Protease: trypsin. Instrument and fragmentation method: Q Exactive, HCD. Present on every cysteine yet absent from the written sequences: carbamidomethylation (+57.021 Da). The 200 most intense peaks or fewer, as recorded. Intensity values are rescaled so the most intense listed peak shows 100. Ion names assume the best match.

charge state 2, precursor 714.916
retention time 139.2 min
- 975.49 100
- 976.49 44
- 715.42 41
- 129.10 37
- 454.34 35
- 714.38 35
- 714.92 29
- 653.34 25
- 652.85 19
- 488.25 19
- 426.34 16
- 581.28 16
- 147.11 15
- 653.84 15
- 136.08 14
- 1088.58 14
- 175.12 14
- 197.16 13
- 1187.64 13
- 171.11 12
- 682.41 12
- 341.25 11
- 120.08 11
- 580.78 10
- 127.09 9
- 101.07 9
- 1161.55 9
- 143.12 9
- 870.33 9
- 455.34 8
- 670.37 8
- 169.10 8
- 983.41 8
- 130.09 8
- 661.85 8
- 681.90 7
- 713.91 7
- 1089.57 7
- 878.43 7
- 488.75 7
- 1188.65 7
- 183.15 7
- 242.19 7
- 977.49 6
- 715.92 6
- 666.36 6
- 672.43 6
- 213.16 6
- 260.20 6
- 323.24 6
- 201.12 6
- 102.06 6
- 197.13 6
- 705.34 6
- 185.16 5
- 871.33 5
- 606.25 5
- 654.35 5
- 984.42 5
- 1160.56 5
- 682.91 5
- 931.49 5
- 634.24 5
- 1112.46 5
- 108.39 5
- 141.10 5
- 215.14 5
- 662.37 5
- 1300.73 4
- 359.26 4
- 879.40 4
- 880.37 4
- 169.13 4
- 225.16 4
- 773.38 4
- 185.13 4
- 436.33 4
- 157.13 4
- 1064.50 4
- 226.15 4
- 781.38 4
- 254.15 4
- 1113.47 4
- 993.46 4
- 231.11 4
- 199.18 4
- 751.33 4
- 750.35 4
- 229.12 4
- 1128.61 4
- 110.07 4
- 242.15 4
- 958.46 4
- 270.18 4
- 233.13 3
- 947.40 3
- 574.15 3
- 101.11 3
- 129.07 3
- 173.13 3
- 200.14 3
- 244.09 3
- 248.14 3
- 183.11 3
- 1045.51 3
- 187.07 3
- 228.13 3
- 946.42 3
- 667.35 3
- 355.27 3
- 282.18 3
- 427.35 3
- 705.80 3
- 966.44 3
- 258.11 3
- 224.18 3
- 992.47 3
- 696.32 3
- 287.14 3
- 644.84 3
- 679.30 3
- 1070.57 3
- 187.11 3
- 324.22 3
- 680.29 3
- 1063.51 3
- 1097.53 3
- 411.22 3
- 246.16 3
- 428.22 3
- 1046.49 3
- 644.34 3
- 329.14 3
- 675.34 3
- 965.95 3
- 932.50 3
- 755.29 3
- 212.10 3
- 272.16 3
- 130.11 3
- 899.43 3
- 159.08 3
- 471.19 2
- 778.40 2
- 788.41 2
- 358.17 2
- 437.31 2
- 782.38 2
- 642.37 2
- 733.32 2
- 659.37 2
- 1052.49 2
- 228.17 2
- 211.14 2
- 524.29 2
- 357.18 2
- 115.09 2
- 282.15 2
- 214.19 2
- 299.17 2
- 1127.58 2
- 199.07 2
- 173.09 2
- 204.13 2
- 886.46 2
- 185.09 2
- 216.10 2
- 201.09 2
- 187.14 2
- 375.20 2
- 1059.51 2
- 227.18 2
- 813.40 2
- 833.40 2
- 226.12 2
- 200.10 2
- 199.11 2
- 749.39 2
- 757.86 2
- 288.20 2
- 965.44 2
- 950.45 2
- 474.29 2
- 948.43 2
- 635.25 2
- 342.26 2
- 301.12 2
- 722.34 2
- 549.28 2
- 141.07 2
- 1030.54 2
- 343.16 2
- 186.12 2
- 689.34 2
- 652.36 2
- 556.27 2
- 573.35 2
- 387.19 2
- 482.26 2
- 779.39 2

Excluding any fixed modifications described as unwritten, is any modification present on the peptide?
No, none to report.

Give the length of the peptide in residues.
Its length is 13 residues.

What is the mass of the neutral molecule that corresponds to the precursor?
Multiplying (m/z − 1.00728) by 2 gives a neutral mass of 1427.817 Da.

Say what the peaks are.
101.11: a1
136.08: immonium Y
175.12: y1
214.19: a2
224.18: b2-H2O
225.16: b2-NH3
242.19: b2
323.24: b3-H2O
341.25: b3
342.26: b3 iso1
426.34: a4
427.35: a4 iso1
436.33: b4-H2O
437.31: b4-NH3
454.34: b4
455.34: b4 iso1
488.25: y9++
488.75: y9++ iso1
666.36: y6
714.92: precursor++
715.42: precursor++ iso1
715.92: precursor++ iso2
781.38: y7
782.38: y7 iso1
878.43: y8
958.46: y9-NH3
975.49: y9
976.49: y9 iso1
977.49: y9 iso2
1070.57: y10-H2O
1088.58: y10
1089.57: y10 iso1
1187.64: y11
1188.65: y11 iso1
1300.73: y12

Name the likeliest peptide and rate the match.
  KLVIPPDLAYGSR (confidence 99%)

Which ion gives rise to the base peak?
That's y9 at m/z 975.49, in other words the last 9 residues (PPDLAYGSR), charge 1+.

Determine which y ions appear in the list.
y1, y6, y7, y8, y9, y10, y11 and y12.

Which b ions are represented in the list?
b2, b3 and b4.